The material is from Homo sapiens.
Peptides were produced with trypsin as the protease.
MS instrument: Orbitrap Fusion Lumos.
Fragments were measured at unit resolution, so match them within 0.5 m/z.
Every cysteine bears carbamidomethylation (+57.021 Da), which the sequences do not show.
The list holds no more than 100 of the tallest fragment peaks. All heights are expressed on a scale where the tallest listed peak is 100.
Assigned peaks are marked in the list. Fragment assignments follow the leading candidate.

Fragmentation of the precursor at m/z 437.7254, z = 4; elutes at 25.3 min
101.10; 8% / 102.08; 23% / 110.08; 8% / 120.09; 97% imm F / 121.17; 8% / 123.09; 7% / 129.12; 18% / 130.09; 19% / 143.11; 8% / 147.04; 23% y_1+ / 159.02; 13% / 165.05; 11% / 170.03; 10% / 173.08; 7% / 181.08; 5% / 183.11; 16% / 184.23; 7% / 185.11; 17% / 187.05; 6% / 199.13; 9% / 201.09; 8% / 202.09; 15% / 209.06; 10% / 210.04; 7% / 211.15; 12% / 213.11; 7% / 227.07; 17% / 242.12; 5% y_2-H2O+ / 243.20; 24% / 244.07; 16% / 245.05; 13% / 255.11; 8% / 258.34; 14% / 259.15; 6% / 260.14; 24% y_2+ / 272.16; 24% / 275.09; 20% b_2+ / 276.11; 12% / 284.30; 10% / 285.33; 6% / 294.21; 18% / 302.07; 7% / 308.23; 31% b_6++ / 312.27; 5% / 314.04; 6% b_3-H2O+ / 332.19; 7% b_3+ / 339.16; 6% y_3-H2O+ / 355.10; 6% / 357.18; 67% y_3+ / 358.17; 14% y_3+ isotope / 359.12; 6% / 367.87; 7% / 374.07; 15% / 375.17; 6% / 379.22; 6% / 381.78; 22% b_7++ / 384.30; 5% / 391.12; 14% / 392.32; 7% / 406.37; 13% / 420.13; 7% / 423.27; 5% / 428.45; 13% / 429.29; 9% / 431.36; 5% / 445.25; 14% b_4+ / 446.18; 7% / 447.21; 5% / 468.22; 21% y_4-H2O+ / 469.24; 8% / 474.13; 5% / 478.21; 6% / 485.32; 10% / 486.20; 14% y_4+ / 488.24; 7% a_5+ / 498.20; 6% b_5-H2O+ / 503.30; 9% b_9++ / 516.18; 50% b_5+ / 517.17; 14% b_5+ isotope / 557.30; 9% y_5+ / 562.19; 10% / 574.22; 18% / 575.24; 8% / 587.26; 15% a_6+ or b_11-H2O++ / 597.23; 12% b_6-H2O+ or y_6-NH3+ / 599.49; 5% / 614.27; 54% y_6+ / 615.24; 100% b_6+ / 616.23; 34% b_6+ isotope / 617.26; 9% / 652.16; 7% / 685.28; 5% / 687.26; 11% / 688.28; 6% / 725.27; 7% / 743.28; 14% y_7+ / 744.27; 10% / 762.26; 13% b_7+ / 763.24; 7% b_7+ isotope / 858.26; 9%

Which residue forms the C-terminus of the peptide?
Residue: lysine (K).

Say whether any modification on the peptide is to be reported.
The answer is no.

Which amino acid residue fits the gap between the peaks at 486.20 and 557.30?
Gap: 71.10 | Match: alanine (A) | Residue mass: 71.04

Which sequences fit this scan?
HHGLAVFQDEGAEPLK (almost certain)

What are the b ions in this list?
b2, b3, b4, b5, b6, b7 and b9.

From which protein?
Complement C4-A (C4A, P0C0L4), residues 1150 to 1165 (shared; other genes: 1).

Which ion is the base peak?
Ion b_6+ is the peak at m/z 615.24: the first 6 residues (HHGLAV), charge 1+.